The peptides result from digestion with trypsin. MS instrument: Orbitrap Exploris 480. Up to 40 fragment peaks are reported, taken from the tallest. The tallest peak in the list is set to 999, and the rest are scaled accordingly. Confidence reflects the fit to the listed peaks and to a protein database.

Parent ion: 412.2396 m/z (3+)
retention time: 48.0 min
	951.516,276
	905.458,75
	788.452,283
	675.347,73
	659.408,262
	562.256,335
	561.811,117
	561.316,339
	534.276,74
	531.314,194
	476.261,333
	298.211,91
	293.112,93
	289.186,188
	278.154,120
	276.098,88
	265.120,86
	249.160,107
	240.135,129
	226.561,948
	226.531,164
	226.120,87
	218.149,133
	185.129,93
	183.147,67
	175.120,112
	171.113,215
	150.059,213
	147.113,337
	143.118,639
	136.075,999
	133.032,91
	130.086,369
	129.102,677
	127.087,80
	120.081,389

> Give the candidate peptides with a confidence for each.
LGLYEKLEAAK
P(correct): 99%

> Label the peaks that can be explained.
  147.113 y(1)
  218.149 y(2)
  289.186 y(3)
  531.314 y(5)
  659.408 y(6)
  788.452 y(7)
  951.516 y(8)
  476.261 y(8)++
  561.316 y(10)++
  171.113 b(2)
  129.102 y(1)-H2O
  130.086 y(1)-NH3
  143.118 a(2)
  265.120 YE-CO internal
  293.112 YE internal
  136.075 Y immonium

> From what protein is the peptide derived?
Small ribosomal subunit protein bS16 (rpsP, A0ABX5QQ36), residues 76 to 86.

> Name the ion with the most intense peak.
It is Y immonium at m/z 136.075: the immonium ion of tyrosine.

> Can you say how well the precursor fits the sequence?
Calculation gives m/z 412.2396, hence an error of +0.1 ppm.